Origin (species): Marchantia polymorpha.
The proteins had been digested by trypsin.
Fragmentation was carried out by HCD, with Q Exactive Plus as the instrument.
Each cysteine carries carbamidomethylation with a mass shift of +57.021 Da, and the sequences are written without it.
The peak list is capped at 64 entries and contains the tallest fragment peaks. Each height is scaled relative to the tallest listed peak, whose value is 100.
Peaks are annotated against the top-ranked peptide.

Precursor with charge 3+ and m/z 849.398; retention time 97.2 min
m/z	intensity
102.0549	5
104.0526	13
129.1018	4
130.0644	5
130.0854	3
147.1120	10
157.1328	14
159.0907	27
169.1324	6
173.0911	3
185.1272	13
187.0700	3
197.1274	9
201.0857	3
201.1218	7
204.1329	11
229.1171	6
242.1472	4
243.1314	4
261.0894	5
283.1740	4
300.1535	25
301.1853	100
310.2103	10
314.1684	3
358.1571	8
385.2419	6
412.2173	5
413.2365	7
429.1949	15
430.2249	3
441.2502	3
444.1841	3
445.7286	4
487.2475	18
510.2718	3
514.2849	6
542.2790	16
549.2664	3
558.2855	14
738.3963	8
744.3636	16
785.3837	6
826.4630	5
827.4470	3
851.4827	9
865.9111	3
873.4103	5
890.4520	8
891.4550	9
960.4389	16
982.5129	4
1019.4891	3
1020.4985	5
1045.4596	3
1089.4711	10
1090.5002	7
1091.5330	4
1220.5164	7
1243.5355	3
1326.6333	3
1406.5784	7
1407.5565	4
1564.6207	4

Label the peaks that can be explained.
- 147.1120: y1 +K
- 204.1329: y2 +G
- 301.1853: y3 +P
- 430.2249: y4 +E
- 487.2475: y5 +G
- 558.2855: y6 +A
- 744.3636: y7 +W
- 873.4103: y8 +E
- 960.4389: y9 +S
- 1089.4711: y10 +E
- 1220.5164: y11 +M
- 1406.5784: y13 +GE
- 185.1272: b2 +AL
- 300.1535: b3 +D
- 413.2365: b4 +L
- 542.2790: b5 +E
- 738.3963: b7 +PV
- 851.4827: b8 +I
- 982.5129: b9 +M
- 129.1018: y1-H2O
- 130.0854: y1-NH3
- 283.1740: y3-H2O
- 412.2173: y4-H2O
- 157.1328: a2
- 385.2419: a4
- 514.2849: a5
- 169.1324: int PV-CO
- 187.0700: int GE
- 197.1274: int PV
- 201.1218: int LD-CO
- 229.1171: int LD
- 243.1314: int LE
- 261.0894: int EM
- 310.2103: int PVI
- 358.1571: int DLE
- 441.2502: int PVIM
- 444.1841: int EWAG
- 102.0549: imm(E)
- 104.0526: imm(M)
- 159.0907: imm(W)

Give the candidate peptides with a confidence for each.
ALDLEPVIMSAGEMESEWAGEPGK, high, 99%

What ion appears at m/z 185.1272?
m/z 185.1272 is b2: the first 2 residues (AL), charge 1+.

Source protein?
Ribulose bisphosphate carboxylase/oxygenase activase, chloroplastic (MARPO_0031s0065, A0A2R6X7L7), residues 239 to 262.

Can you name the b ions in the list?
b2, b3, b4, b5, b7, b8 and b9.